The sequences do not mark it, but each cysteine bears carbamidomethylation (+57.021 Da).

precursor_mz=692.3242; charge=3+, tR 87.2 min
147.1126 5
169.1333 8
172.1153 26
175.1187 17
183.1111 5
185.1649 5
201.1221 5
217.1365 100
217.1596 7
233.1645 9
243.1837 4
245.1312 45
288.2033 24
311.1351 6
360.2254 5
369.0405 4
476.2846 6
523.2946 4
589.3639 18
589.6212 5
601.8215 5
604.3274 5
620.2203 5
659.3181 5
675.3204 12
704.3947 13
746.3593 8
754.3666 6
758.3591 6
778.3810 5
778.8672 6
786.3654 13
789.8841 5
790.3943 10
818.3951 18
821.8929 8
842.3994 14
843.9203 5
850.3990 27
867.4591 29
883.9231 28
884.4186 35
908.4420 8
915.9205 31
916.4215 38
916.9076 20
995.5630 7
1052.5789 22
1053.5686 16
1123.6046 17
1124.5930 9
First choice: MLMGAGDEM(ox)AGKYDLTSLR
Estimated confidence: probable, 95%
Competing matches: -
PTMs: oxidation on M9; Calculated mass: 2073.9533 Da; Precursor mass error: -1.2 ppm; Intensity explained: 66%; Bonds covered: 13 of 18; Protein's organism: Bacillus atrophaeus; Measured neutral mass: 2073.951 Da
Ions assigned:
ion	m/z
a2	217.1365
b2	245.1312
y17^2+i	916.4215
y17-64^2+i	884.4186
y17^2	915.9205
y7	867.4591
y17-64^2	883.9231
y16^2	850.3990
y2	288.2033
y9	1052.5789
y5	589.3639
y10	1123.6046
y1	175.1187
y6	704.3947
y14^2	786.3654
y15^2	821.8929
y8	995.5630
y4	476.2846
internal SL-18	183.1111
internal SL	201.1221

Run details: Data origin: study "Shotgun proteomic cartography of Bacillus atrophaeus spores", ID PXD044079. The sample originates from Bacillus atrophaeus ATCC 9372. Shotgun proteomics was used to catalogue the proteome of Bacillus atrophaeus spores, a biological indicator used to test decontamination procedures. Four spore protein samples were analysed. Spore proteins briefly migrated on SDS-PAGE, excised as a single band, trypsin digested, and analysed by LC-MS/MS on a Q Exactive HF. Sample conditions: strain: ATCC 9372; material: spores; extract: SDS-PAGE single band, trypsin digest. Protease for the digest: trypsin. Instrument of acquisition: Q Exactive HF.